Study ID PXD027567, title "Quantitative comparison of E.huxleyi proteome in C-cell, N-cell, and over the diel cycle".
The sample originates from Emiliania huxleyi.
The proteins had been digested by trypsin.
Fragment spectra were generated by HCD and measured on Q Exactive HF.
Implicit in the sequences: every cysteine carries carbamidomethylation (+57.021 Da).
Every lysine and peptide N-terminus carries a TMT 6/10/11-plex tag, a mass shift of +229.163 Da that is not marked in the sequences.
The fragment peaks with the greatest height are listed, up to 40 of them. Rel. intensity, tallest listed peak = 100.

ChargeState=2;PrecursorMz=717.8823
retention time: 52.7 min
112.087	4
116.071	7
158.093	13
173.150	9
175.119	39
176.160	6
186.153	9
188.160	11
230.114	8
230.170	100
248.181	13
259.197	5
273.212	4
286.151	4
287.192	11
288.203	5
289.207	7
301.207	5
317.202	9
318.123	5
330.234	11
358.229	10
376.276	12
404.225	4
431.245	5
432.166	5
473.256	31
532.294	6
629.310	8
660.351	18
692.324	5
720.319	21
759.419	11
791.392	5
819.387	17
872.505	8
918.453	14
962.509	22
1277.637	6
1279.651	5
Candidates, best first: {"GADSCVVLTQR": "99%"}
Calculated monoisotopic mass: 1433.7500 Da | Precursor mass error: +0.1 ppm | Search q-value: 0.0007 | Order taken from the database: S4-C5, T9-Q10
Annotated peaks:
175.119,y1
404.225,y3
962.509,y8
287.192,b1
358.229,b2
473.256,b3
720.319,b5
819.387,b6
918.453,b7
158.093,y1-NH3
286.151,y2-NH3
259.197,a1
330.234,a2
692.324,a5
791.392,a6
230.114,int(TQ)
112.087,imm(R-NH3)
230.170,tag ion